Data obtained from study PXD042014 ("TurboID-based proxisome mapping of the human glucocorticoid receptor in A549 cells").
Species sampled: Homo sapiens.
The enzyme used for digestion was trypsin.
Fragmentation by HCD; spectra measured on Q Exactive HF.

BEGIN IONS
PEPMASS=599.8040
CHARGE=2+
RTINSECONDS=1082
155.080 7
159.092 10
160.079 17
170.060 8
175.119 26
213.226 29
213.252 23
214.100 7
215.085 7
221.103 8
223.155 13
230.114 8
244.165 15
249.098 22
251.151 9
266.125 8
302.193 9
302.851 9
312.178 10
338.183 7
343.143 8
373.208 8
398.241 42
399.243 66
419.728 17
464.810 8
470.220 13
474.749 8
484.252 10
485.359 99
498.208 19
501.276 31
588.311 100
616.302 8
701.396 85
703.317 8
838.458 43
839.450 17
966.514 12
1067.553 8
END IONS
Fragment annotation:
175.119 → y1
215.085 → b2-18
223.155 → internal HI-28
230.114 → internal TQ
251.151 → internal HI
266.125 → internal QH
338.183 → internal HIS
343.143 → b3-18
419.728 → y7^2
470.220 → a4
474.749 → y8-18^2
484.252 → y4-17
498.208 → b4
501.276 → y4
588.311 → y5
701.396 → y6
838.458 → y7
966.514 → y8
1067.553 → y9
Suggested sequence: MTQHISPTQR
Chance of being right: 99%
Mods: none | Molecular formula: C49H83N17O16S | Calculated mass: 1197.5924 Da | Error: +0.8 ppm | Matched intensity: 50% | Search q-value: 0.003 | Residues whose order the peaks leave open: P7-Q9